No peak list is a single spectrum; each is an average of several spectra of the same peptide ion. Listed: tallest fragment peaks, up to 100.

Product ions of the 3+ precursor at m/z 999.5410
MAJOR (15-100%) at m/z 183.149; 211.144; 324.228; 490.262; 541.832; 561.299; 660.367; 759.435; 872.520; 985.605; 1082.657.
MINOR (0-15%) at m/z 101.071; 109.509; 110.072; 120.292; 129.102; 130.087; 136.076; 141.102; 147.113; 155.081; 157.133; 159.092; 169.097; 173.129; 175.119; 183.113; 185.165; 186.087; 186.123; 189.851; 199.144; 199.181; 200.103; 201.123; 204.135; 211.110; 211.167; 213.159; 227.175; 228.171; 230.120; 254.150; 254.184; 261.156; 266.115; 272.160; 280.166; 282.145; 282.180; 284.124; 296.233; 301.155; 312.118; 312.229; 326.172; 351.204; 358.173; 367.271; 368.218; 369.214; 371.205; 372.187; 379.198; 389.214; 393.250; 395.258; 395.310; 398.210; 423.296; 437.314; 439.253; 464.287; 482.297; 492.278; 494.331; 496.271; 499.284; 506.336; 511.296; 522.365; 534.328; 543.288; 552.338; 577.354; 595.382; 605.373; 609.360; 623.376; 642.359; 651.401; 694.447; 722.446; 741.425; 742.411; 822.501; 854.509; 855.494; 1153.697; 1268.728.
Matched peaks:
y1 +K: 147.113
y2 +G: 204.135
y3 +G: 261.156
y4 +Q: 389.214
y5 +T: 490.262
y6 +A: 561.299
y7 +V: 660.367
y8 +V: 759.435
y9 +I: 872.520
y10 +L: 985.605
y11 +P: 1082.657
y11²⁺: 541.832
y12 +A: 1153.697
y12²⁺: 577.354
y13 +D: 1268.728
y17²⁺: 855.494
y1-H2O: 129.102
y1-NH3: 130.087
y2-H2O: 186.123
y4-H2O: 371.205
y4-NH3: 372.187
y6-H2O: 543.288
y7-H2O: 642.359
y8-H2O: 741.425
y8-NH3: 742.411
y9-H2O: 854.509
b3-H2O: 326.172
int(AP-CO): 141.102
int(AP): 169.097
int(PL-CO): 183.149
int(IV-CO): 185.165
int(QG): 186.087
int(VV): 199.144
int(LI-CO): 199.181
int(PL): 211.144
int(IV): 213.159
int(LI): 227.175
int(VAT-H2O): 254.150
int(VAT): 272.160
int(APL): 282.180
int(DAP): 284.124
int(ATQ): 301.155
int(IVV): 312.229
int(PLI): 324.228
int(ATQG): 358.173
int(PLIV): 423.296
int(PLIVV): 522.365
Imm-Q: 101.071
Best candidate: ITEAVC[Carbamidomethyl]RGAVETAEKLDAPLIVVATQGGK - 0.99
Modified residues: carbamidomethylation on C6
Elemental formula: C129H222N36O43S
Calculated monoisotopic mass: 2995.6012 Da
Explained intensity: 79%
Backbone bonds with an ion: 14 of 28
Protein: Pyruvate kinase I (pykF, P0AD61)
Protein positions: 354-382
Species: Escherichia coli
Residues whose order the peaks leave open: I1-T12, A13-L16

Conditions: Material from Escherichia coli was analysed. Fragmentation by HCD.